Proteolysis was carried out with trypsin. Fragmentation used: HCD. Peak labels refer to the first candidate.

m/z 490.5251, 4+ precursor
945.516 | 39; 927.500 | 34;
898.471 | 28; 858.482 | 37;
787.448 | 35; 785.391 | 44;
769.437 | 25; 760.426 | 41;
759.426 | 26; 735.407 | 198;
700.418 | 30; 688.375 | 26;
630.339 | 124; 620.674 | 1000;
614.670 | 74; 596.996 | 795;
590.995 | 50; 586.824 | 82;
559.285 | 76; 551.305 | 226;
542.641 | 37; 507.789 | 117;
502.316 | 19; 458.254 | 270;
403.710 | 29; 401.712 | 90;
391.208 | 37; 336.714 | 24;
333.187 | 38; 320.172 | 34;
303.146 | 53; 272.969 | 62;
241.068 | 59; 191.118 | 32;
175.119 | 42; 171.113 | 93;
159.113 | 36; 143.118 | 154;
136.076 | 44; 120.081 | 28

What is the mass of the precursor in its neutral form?
The expression (m/z − 1.00728) × 4 evaluates to 1958.071 Da.

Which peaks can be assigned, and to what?
620.674 (y17+++); 596.996 (y16+++); 458.254 (y8++); 551.305 (y10++); 735.407 (y14++); 143.118 (a2); 630.339 (y12++); 507.789 (y9++); 171.113 (b2); 401.712 (y7++); 586.824 (y11++); 559.285 (y5); 785.391 (y7-NH3); 136.076 (immonium Y); 175.119 (y1); 945.516 (b9); 333.187 (y3); 858.482 (b8); 391.208 (int(AYR)); 542.641 (y15+++); 787.448 (b7); 927.500 (b9-H2O); 320.172 (int(YR)); 700.418 (b6); 898.471 (y8-NH3); 769.437 (b7-H2O)

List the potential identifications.
VAYRPISASVLSRPEASR [high, 99%]

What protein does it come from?
ATP synthase F(0) complex subunit C3, mitochondrial (ATP5MC3, P48201), residues 20 to 37.

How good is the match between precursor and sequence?
Calculated m/z: 490.5247; error: +0.8 ppm.

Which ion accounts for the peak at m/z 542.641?
m/z 542.641 is labelled y15+++, which refers to the last 15 residues (RPISASVLSRPEASR), charge 3+.

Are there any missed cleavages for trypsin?
There are none.